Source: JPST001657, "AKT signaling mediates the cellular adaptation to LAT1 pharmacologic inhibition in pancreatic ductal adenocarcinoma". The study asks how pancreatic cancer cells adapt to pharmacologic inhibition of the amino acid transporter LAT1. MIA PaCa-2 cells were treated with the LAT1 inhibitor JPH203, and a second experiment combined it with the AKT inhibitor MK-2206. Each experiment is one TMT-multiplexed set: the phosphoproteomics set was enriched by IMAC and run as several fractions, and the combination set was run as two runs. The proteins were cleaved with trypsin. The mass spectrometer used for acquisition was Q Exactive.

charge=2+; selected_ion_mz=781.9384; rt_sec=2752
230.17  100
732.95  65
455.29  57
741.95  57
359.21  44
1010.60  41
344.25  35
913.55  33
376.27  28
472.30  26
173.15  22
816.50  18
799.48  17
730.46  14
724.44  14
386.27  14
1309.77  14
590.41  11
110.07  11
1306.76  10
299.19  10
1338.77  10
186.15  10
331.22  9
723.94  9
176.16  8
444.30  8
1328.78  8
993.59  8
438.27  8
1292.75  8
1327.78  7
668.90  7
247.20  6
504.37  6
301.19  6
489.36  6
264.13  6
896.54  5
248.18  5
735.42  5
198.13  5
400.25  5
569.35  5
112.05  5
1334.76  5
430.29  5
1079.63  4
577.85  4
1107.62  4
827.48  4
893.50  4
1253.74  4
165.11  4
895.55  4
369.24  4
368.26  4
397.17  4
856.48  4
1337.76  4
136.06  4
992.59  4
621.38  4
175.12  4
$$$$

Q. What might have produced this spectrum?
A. (tmt)-RS(ph)PPPETIK(tmt)
Confidence in the match: 0.99

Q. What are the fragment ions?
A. 376.27 (y1 +K(tmt)), 489.36 (y2 +I), 590.41 (y3 +T), 816.50 (y5 +PE), 913.55 (y6 +P), 1010.60 (y7 +P), 386.27 (b1 +(tmt)-R), 895.55 (y6-H2O), 992.59 (y7-H2O), 1079.63 (y8-H3PO4), 455.29 (b2-H3PO4), 732.95 (prec-H3PO4²⁺), 230.17 (cleaved tag)

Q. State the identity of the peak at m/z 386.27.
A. m/z 386.27 corresponds to b1, i.e. the first residue (R), charge 1+.